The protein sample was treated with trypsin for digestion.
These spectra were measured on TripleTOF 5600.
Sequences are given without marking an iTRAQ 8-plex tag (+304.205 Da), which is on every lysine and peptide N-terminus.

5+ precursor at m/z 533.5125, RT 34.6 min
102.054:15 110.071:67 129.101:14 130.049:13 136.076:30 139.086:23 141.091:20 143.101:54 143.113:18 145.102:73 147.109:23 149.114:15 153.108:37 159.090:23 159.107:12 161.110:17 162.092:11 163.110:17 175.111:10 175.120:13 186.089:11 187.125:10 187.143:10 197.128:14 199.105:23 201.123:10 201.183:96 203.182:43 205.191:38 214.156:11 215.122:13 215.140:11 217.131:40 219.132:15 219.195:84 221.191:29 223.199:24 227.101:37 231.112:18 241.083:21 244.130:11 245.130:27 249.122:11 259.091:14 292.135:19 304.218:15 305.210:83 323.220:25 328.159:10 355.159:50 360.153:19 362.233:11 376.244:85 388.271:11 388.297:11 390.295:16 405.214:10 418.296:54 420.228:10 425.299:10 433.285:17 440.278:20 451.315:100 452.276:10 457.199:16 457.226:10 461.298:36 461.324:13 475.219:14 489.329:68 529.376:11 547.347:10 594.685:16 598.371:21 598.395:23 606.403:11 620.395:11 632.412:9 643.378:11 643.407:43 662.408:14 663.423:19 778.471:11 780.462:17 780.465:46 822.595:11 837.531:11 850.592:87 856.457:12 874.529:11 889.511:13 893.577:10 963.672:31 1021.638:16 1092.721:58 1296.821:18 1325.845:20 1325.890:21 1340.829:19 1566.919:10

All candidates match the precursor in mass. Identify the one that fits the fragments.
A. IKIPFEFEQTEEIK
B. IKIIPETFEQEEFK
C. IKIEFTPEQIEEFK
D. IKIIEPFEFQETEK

The answer is IKIEFTPEQIEEFK, option C. b and y ions that find a matching peak: 4 for A, 6 for B, 9 for C and 4 for D.

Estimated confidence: firm
Identified fragments:
y1 451.315
b2 850.592
tag ion 305.210
b4 1092.721
b1 418.296
b3 963.672
b6 1340.829
a1 390.295
imm E 102.054
b6-NH3 2+ 662.408
y4 856.457
b5 2+ 620.395
a2 822.595
b8 1566.919
y4-NH3 2+ 420.228